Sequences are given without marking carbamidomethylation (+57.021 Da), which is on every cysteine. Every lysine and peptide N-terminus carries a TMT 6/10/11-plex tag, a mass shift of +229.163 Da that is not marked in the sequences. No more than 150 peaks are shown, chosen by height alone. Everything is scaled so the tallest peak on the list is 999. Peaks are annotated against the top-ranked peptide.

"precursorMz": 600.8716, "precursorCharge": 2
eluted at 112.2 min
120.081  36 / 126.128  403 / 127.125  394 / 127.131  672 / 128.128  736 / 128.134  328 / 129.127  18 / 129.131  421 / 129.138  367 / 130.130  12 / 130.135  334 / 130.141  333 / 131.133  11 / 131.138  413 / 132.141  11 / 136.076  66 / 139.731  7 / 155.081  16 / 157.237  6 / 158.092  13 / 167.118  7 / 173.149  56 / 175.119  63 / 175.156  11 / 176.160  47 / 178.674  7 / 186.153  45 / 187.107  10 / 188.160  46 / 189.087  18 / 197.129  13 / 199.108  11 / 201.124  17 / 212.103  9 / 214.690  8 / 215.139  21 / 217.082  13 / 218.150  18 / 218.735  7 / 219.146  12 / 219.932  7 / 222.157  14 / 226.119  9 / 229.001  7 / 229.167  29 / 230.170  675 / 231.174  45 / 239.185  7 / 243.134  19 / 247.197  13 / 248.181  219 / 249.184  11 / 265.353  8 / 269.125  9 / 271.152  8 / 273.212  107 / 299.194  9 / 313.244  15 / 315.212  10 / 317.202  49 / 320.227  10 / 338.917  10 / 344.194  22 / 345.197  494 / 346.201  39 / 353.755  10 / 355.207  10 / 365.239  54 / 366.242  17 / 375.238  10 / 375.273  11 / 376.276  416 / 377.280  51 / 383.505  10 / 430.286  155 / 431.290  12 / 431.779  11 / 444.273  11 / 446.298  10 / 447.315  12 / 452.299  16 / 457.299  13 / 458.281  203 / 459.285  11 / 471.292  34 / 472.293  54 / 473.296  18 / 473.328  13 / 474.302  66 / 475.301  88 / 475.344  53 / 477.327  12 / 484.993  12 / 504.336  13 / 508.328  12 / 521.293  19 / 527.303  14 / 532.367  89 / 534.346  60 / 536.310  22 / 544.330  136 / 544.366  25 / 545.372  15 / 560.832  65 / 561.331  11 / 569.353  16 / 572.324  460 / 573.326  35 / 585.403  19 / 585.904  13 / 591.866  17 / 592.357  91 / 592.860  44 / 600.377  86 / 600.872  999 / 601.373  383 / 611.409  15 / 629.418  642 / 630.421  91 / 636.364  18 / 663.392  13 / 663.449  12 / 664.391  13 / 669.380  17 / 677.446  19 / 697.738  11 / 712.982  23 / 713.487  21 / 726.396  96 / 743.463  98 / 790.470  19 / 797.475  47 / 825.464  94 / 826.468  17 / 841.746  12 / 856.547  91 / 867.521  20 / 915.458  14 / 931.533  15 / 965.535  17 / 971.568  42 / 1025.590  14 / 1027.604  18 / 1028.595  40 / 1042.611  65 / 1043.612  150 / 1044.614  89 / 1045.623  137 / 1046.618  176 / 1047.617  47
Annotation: tag reporter at 126.128, tag reporter at 127.125, tag reporter at 127.131, tag reporter at 128.128, tag reporter at 128.134, tag reporter at 129.127, tag reporter at 129.131, tag reporter at 129.138, tag reporter at 130.130, tag reporter at 130.135, tag reporter at 130.141, tag reporter at 131.133, tag reporter at 131.138, tag reporter isotope at 132.141, internal-PG at 155.081, internal-NP at 212.103, tag ion at 230.170, tag ion isotope at 231.174, internal-NPG at 269.125, y4++ at 315.212, a1 at 317.202, b1 at 345.197, b1 isotope at 346.201, y1 at 376.276, y1 isotope at 377.280, a2 at 430.286, a2 isotope at 431.290, b2 at 458.281, b2 isotope at 459.285, y2 at 475.344, y3 at 532.367, a3 at 544.330, b3 at 572.324, b3 isotope at 573.326, precursor-H2O++ at 591.866, precursor-NH3++ at 592.357, precursor-NH3++ isotope at 592.860, precursor++ at 600.872, precursor++ isotope at 601.373, y4-H2O at 611.409, y4 at 629.418, y4 isotope at 630.421, b4 at 669.380, b5 at 726.396, y5 at 743.463, a6 at 797.475, b6 at 825.464, b6 isotope at 826.468, y6 at 856.547
Likeliest peptide: DLNPGVK (confidence 99%)
Molecular formula: C48[13C]8H95N11[15N]2O15
Calculated monoisotopic mass: 1199.7280 Da
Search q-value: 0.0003
Organism: Homo sapiens
Precursor neutral mass: 1199.729 Da

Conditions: Origin (species): Homo sapiens. Sample conditions: material: lung tissue; clinical group: never-smoker lung adenocarcinoma without EGFR or ALK alteration; extract: tryptic peptides, high-pH reversed-phase fraction, global proteome; fraction: 20. Protein cleavage by trypsin. Mass spectrometer Q Exactive, fragmentation HCD.